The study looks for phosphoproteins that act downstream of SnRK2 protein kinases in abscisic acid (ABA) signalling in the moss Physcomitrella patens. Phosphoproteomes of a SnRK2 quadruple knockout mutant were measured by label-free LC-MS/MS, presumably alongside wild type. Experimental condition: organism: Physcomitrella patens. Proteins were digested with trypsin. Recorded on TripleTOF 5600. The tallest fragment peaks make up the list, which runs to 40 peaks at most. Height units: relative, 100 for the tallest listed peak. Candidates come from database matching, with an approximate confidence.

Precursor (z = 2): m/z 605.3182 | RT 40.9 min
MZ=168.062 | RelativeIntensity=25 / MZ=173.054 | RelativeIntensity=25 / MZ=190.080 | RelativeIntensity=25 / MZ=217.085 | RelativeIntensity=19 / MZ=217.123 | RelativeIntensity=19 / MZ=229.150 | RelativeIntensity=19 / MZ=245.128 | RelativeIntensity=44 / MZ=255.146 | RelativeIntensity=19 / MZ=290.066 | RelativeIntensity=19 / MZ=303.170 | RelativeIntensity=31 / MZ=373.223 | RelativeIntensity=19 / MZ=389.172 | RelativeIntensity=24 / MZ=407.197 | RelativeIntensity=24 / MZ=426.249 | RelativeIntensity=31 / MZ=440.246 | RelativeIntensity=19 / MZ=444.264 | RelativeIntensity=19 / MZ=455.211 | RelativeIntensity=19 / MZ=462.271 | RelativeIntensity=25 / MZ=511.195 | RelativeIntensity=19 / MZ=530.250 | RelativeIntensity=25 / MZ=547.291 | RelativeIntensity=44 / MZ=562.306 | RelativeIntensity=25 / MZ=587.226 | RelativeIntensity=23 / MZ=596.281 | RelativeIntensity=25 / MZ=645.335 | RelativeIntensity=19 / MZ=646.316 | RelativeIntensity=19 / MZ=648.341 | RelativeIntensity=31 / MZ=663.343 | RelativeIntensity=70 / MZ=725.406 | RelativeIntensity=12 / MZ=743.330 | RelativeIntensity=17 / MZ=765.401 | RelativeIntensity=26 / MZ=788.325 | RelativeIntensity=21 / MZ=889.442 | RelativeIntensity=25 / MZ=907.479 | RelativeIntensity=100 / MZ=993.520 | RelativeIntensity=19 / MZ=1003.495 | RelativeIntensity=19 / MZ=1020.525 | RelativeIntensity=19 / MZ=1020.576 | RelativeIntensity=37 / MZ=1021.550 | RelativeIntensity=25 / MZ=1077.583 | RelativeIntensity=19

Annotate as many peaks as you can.
190.080 is y2; 303.170 is y3; 547.291 is y5; 648.341 is y6; 562.306 is b5; 663.343 is b6; 907.479 is b8; 1020.576 is b9; 1077.583 is b10; 173.054 is y2-NH3; 645.335 is b6-H2O; 646.316 is b6-NH3; 407.197 is internal TGFT

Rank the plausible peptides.
  KQTGFTPFIGN	almost certain

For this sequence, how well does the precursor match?
The calculated m/z equals 605.3168; accordingly, the error equals +2.4 ppm.